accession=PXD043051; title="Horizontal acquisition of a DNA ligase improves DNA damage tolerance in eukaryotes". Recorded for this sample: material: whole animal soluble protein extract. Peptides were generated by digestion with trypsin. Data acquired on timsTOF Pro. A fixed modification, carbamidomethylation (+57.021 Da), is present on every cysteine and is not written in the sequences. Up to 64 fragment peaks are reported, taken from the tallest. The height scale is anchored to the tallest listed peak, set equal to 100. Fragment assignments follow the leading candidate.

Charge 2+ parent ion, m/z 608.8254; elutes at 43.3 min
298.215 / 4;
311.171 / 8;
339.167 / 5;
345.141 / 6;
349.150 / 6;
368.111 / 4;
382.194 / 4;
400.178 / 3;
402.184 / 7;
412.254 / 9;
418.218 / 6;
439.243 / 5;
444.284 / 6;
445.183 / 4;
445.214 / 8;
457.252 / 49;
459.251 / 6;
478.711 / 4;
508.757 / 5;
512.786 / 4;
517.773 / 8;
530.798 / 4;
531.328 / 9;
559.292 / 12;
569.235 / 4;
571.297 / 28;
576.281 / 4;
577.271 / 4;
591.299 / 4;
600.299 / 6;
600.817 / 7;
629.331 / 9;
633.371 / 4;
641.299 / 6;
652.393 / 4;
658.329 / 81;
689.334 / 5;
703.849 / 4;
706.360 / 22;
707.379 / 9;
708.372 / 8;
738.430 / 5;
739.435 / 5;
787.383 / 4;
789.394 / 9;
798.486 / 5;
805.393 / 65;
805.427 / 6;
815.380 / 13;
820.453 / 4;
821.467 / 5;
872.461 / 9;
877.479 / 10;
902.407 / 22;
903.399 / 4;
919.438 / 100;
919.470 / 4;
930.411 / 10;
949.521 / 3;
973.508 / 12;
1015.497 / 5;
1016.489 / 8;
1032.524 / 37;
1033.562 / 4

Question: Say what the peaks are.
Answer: y4 (457.252) | y5 (571.297) | y6 (658.329) | y7 (805.393) | y8 (919.438) | y9 (1032.524) | b3 (298.215) | b4 (412.254) | y4-H2O (439.243) | y6-NH3 (641.299) | y7-H2O (787.383) | y8-NH3 (902.407) | y9-NH3 (1015.497) | b6-NH3 (629.331) | int NFS (349.150)

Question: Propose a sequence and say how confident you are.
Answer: ALINFSNPQGR - secure, 99%

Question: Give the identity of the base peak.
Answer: Peak m/z 919.438 -> y8: the last 8 residues (NFSNPQGR), charge 1+.